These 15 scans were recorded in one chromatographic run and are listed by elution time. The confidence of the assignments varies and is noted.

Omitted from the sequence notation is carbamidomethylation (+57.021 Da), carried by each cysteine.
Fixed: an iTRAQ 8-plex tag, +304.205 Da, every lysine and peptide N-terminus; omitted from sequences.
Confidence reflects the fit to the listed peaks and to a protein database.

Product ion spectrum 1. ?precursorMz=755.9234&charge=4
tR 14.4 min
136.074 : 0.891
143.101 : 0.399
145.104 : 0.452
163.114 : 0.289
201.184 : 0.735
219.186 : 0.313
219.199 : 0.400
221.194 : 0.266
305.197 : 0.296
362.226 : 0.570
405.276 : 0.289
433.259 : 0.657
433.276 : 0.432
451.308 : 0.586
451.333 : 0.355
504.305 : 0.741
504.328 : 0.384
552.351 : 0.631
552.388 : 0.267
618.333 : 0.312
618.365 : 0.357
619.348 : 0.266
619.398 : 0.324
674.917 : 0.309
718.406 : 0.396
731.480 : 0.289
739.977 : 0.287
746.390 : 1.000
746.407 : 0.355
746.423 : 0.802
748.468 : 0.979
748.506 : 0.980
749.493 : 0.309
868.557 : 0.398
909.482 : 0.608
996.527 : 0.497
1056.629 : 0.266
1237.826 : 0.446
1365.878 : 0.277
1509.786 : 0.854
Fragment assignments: 748.51 y4 | 1237.83 y6 | 619.40 y6++ | 1365.88 y7 | 739.98 y8++ | 868.56 y11++ | 1056.63 y15++ | 433.28 b2 | 504.31 b3 | 618.37 b4 | 746.41 b5 | 909.48 b6 | 996.53 b7 | 674.92 y7-NH3++ | 731.48 y8-NH3++ | 405.28 a2 | 136.07 Y immonium
Best match: GAANQYSSSDSGLLQGKPVTK
Posterior probability: 0.90

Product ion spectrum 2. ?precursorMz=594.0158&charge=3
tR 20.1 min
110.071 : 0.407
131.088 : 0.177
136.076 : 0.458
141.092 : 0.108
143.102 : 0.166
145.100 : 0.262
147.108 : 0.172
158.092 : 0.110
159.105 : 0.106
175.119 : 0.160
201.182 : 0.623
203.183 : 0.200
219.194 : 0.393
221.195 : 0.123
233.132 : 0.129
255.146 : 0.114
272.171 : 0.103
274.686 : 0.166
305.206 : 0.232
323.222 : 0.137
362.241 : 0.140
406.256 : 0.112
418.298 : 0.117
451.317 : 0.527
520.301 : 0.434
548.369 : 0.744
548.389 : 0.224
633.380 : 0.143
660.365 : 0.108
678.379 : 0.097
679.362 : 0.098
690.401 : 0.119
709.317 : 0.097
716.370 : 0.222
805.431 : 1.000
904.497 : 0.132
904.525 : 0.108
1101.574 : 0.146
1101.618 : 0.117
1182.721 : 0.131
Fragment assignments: 451.32 y1 | 548.37 y2 | 274.69 y2++ | 406.26 b1 | 520.30 b3 | 633.38 b4 | 690.40 b5 | 805.43 b6 | 904.50 b7 | 1101.57 b10-H2O
Best match: TGGLGDVAGSLPK
Posterior probability: 0.99

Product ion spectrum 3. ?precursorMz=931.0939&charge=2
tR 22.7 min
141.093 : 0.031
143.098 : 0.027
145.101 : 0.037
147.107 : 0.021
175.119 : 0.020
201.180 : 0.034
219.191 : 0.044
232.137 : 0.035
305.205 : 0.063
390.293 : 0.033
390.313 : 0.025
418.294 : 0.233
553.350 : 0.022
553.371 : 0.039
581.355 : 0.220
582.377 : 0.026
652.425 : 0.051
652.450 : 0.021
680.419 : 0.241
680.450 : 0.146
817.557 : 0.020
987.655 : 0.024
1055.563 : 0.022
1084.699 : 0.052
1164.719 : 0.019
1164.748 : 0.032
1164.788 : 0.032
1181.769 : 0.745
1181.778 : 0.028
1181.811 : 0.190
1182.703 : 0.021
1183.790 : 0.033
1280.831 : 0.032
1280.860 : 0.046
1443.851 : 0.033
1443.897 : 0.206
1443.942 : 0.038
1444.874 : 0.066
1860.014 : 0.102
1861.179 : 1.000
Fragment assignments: 175.12 y1 | 817.56 y4 | 987.66 y6 | 1084.70 y7 | 1181.77 y8 | 1280.83 y9 | 1443.90 y10 | 418.29 b1 | 581.36 b2 | 680.42 b3 | 1164.75 y8-NH3 | 553.37 a2 | 652.43 a3 | 1861.18 parent
Best match: IYVPPGIPLKR
Posterior probability: 0.99

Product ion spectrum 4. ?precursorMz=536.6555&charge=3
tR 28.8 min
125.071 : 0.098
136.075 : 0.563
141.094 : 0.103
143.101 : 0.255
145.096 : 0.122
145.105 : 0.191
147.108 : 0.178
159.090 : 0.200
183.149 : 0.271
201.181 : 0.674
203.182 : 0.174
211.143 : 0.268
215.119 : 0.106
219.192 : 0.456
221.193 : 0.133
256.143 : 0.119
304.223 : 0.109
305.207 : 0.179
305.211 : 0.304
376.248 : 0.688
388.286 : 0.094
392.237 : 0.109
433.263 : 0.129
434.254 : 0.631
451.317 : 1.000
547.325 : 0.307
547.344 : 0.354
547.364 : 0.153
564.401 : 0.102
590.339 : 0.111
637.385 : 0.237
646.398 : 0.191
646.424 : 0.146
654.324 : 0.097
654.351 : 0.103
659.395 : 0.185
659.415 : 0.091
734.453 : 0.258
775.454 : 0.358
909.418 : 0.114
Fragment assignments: 451.32 y1 | 637.39 y2 | 734.45 y3 | 434.25 b1 | 547.34 b2 | 646.40 b3 | 775.45 b4 | 159.09 W immonium | 305.21 cleaved tag
Best match: ELVEVPWK
Posterior probability: 0.99

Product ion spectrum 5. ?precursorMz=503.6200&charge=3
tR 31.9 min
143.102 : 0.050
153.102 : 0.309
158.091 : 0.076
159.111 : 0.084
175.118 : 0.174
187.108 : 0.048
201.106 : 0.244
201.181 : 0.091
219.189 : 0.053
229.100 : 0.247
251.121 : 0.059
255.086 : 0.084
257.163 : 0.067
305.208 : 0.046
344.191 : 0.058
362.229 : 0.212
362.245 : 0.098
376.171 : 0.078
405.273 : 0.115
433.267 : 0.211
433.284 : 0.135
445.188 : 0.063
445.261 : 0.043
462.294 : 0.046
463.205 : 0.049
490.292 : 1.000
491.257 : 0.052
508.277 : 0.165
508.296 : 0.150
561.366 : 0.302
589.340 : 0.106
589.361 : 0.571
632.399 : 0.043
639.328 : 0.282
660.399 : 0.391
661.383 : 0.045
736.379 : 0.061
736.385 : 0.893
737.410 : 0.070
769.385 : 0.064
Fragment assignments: 175.12 y1 | 508.30 y4 | 639.33 y5 | 736.38 y6 | 362.23 b1 | 433.27 b2 | 490.29 b3 | 589.36 b4 | 660.40 b5 | 158.09 y1-NH3 | 257.16 y2-NH3 | 344.19 y3-NH3 | 491.26 y4-NH3 | 405.27 a2 | 462.29 a3 | 561.37 a4 | 632.40 a5 | 159.11 int SV-CO | 187.11 int SV | 201.11 int PM-CO | 229.10 int PM | 376.17 int PMF
Best match: GAGVAIPMFSVR
Posterior probability: 0.99

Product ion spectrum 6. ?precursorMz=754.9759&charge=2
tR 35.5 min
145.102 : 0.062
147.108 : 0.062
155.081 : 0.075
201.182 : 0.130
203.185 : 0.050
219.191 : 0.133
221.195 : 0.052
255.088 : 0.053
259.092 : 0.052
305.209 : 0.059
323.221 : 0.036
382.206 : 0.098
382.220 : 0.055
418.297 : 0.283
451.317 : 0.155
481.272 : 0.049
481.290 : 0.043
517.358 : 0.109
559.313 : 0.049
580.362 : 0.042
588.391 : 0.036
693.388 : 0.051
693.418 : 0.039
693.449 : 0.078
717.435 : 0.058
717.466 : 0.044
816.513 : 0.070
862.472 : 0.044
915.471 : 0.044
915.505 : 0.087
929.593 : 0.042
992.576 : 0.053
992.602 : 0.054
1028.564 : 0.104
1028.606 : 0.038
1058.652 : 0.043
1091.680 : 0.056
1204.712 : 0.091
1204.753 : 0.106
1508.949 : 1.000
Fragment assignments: 451.32 y1 | 580.36 y2 | 693.45 y3 | 992.60 y6 | 1091.68 y7 | 418.30 b1 | 517.36 b2 | 588.39 b3 | 717.44 b4 | 816.51 b5 | 929.59 b6 | 1058.65 b7 | 1508.95 parent
Best match: LVAEVLEK
Posterior probability: 0.99

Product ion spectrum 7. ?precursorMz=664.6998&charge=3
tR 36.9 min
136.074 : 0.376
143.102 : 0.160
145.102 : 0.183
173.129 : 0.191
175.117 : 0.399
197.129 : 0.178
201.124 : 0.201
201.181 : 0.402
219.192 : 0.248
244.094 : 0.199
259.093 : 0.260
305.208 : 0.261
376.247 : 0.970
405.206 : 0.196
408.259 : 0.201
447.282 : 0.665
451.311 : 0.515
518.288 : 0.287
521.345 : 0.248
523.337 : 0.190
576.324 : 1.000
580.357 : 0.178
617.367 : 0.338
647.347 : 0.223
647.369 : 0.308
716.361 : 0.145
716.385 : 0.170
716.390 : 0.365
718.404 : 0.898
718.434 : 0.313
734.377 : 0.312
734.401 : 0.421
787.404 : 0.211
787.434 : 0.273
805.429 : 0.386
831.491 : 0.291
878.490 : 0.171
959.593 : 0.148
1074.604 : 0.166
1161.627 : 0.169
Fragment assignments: 175.12 y1 | 405.21 y3 | 518.29 y4 | 617.37 y5 | 718.40 y6 | 831.49 y7 | 376.25 b1 | 447.28 b2 | 576.32 b3 | 647.37 b4 | 734.40 b5 | 805.43 b6 | 716.39 b5-H2O | 787.43 b6-H2O | 305.21 cleaved tag
Best match: AAEASALDQITVLTER
Posterior probability: 0.99

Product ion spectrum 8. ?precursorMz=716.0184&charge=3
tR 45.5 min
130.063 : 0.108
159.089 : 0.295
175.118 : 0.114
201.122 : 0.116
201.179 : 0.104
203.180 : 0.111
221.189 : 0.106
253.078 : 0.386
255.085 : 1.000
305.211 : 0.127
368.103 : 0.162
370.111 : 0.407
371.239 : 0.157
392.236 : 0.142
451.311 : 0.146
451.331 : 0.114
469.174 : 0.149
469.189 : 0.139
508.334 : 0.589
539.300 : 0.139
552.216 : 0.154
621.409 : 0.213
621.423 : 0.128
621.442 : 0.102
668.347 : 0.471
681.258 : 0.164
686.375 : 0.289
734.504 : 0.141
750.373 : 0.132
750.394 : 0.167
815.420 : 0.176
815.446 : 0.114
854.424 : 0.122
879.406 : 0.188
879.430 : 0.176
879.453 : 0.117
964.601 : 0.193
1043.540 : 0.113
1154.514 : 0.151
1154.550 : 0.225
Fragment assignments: 175.12 y1 | 750.37 y6 | 879.43 y7 | 392.24 b1 | 539.30 b2 | 668.35 b3 | 854.42 b4 | 1154.55 b7 | 371.24 y3-CH4SO | 686.38 y6-CH4SO | 815.42 y7-CH4SO | 159.09 W immonium | 305.21 cleaved tag
Best match: SFEWGQDIESLDM(+15.99)LR
Posterior probability: 0.90

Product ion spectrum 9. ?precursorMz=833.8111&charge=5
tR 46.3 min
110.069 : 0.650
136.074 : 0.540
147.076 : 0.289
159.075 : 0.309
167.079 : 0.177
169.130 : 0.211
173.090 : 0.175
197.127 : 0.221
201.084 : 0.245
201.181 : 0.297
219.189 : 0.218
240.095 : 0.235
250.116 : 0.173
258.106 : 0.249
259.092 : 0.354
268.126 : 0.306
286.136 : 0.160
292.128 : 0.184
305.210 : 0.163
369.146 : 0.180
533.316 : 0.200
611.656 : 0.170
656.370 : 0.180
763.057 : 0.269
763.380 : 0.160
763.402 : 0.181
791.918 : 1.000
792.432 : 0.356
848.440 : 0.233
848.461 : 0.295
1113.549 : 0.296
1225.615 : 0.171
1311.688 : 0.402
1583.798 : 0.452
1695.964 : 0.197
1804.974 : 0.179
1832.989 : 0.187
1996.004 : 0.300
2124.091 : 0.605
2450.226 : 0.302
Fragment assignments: 147.08 y2 | 791.92 b9++ | 848.46 b10++ | 2124.09 b13 | 763.06 b14+++ | 2450.23 b15 | 1225.62 b15++ | 159.08 int TG | 173.09 int AT | 197.13 int PV | 258.11 int EQ | 292.13 int YQ | 110.07 H immonium | 136.07 Y immonium | 305.21 cleaved tag
Best match: KWTGDDVGDLHYQYYPVVPSTVEQEMAEATGA
Posterior probability: 0.90

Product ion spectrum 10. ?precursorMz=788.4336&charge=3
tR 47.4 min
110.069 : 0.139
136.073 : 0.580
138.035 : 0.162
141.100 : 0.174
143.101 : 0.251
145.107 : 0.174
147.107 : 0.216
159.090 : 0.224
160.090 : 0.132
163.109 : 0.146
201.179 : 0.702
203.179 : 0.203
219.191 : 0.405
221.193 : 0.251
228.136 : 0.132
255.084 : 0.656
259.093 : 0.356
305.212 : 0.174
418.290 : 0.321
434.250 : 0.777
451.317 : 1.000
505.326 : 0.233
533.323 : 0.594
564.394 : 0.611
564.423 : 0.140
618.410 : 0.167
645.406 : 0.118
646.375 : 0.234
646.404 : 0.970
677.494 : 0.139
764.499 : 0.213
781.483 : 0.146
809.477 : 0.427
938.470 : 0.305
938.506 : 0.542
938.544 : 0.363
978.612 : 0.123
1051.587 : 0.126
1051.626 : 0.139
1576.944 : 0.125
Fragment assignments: 451.32 y1 | 564.39 y2 | 677.49 y3 | 764.50 y4 | 434.25 b1 | 533.32 b2 | 646.40 b3 | 809.48 b4 | 938.51 b5 | 1051.59 b6 | 505.33 a2 | 618.41 a3 | 136.07 Y immonium | 305.21 cleaved tag
Best match: EVLYELNDDGFSLLK
Posterior probability: 0.99

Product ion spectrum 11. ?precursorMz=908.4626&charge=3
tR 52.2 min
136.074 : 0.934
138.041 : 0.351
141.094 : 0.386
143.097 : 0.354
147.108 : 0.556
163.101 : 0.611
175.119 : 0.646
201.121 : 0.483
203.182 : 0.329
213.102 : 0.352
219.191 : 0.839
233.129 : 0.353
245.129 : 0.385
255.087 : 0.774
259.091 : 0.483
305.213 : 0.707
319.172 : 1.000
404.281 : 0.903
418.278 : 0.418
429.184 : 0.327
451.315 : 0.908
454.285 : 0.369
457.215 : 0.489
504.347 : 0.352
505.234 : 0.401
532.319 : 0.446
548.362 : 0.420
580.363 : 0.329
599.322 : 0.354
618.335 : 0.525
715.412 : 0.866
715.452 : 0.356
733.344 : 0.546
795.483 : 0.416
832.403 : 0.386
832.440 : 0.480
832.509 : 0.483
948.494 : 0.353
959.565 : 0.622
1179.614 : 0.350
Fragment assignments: 175.12 y1 | 319.17 y3 | 505.23 y5 | 733.34 y7 | 832.40 y8 | 404.28 b1 | 959.57 b6 | 1179.61 b8 | 136.07 Y immonium | 305.21 cleaved tag
Best match: VVPDPFYGLQNEDIVDIADSGR
Posterior probability: 0.90

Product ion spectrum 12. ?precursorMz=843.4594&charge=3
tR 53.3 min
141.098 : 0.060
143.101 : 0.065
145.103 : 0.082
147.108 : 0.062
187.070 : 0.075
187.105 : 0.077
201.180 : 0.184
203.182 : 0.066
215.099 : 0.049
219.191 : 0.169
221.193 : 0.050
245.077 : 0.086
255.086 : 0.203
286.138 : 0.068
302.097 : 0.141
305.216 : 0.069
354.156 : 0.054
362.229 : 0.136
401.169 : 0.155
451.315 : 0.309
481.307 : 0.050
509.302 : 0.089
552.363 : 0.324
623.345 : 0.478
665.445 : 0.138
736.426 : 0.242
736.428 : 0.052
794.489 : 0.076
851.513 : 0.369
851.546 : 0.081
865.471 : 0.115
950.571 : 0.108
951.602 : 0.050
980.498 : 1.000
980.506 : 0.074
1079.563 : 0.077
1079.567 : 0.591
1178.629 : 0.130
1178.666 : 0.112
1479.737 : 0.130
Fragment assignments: 451.32 y1 | 552.36 y2 | 665.45 y3 | 794.49 y4 | 851.51 y5 | 950.57 y6 | 362.23 b1 | 509.30 b2 | 623.35 b3 | 736.43 b4 | 865.47 b5 | 980.50 b6 | 1079.57 b7 | 1178.63 b8 | 1479.74 b11 | 481.31 a2 | 187.07 int GE | 245.08 int ED | 286.14 int VGE | 302.10 int GED | 401.17 int VGED
Best match: GFNIEDVVGEDVVGELTK
Posterior probability: 0.99

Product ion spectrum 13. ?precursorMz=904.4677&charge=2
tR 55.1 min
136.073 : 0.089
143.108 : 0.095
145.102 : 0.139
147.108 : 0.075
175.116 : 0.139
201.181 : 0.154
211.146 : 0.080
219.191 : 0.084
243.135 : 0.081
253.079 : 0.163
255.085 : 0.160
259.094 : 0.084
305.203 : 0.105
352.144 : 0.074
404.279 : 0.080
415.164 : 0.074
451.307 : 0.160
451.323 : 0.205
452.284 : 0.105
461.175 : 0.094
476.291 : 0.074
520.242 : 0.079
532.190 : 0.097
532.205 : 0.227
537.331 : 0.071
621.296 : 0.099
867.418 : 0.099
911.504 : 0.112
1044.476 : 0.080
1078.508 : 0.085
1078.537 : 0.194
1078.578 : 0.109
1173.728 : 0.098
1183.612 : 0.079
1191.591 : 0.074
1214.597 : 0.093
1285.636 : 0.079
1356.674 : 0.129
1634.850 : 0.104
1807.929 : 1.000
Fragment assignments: 175.12 y1 | 621.30 y5 | 1044.48 y8 | 1214.60 y10 | 1285.64 y11 | 1356.67 y12 | 452.28 b1
Best match: FAAGLFEFPFSDR
Posterior probability: 0.90

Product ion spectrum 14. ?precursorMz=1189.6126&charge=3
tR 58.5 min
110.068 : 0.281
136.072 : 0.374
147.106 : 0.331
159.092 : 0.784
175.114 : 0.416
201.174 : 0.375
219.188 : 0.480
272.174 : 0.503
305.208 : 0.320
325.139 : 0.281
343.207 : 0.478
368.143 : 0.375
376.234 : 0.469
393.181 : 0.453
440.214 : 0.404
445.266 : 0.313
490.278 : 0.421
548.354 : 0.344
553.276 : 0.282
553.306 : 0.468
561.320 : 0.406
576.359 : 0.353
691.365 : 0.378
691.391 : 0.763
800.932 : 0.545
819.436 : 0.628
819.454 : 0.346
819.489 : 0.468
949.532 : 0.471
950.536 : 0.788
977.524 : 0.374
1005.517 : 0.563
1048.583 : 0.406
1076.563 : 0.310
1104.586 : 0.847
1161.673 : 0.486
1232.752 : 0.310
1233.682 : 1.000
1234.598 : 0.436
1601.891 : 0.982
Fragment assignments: 272.17 y2 | 343.21 y3 | 490.28 y4 | 561.32 y5 | 949.53 y8 | 1048.58 y9 | 1161.67 y10 | 800.93 y15++ | 576.36 b3 | 691.39 b4 | 819.45 b5 | 1005.52 b6 | 1104.59 b7 | 445.27 b2-H2O | 440.21 int PPSSA | 159.09 W immonium
Best match: ASIDQWVEAEGQSFNPPSSALVFQLAFAPR
Posterior probability: 0.90

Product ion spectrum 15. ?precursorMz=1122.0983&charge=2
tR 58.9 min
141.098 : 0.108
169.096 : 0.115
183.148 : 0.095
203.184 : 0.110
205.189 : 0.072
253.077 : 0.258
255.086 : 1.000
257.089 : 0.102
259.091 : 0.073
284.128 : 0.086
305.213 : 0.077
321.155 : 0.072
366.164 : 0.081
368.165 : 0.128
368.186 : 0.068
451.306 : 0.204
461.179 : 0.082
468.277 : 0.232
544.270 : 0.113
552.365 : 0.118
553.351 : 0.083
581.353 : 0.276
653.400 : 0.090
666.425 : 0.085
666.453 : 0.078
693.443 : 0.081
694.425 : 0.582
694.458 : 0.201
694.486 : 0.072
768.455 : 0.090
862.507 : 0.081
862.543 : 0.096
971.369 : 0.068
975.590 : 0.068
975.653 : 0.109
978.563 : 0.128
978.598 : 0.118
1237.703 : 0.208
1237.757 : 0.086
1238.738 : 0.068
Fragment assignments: 468.28 b1 | 581.35 b2 | 862.54 b5 | 1237.70 b8 | 666.45 a3 | 305.21 cleaved tag
Best match: YLLPALFDPATSACSTLV
Posterior probability: 0.60

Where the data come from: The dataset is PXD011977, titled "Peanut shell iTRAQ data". Derived from Arachis hypogaea. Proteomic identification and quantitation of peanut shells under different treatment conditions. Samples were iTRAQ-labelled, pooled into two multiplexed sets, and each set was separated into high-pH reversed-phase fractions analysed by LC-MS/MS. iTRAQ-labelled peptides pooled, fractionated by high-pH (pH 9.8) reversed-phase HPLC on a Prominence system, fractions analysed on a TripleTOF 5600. Experimental condition: run type: fraction series; material: shell; extract: high-pH reversed-phase peptide fraction; itraq channels: mixed treatment conditions. The protease here was trypsin. Spectrometer: TripleTOF 5600.